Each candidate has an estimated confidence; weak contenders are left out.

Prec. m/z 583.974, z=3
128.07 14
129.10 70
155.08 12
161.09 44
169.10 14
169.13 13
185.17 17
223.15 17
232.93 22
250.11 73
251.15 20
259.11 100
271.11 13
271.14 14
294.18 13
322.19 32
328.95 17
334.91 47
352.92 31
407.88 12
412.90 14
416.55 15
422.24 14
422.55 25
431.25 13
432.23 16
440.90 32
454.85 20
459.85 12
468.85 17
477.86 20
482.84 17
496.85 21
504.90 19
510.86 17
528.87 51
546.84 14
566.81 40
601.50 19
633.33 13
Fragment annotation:
| m/z | ion |
|---|---|
| 161.09 | y2 |
| 322.19 | b3 |
| 633.33 | b11++ |
| 271.14 | y3-H2O |
Putative peptide: LAHHFGKEFTPPVQAA
Reliability: low
Observed mass: 1748.900 Da

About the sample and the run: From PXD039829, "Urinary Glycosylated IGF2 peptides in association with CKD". The material is from Homo sapiens. Urine from two healthy volunteers and eight chronic kidney disease patients was analysed by CE-MS/MS to identify naturally occurring O-linked glycopeptides, mainly from IGF2. The design is a small discovery set, with associations tested in a separate large urinary peptide database. Digestion enzyme: none used.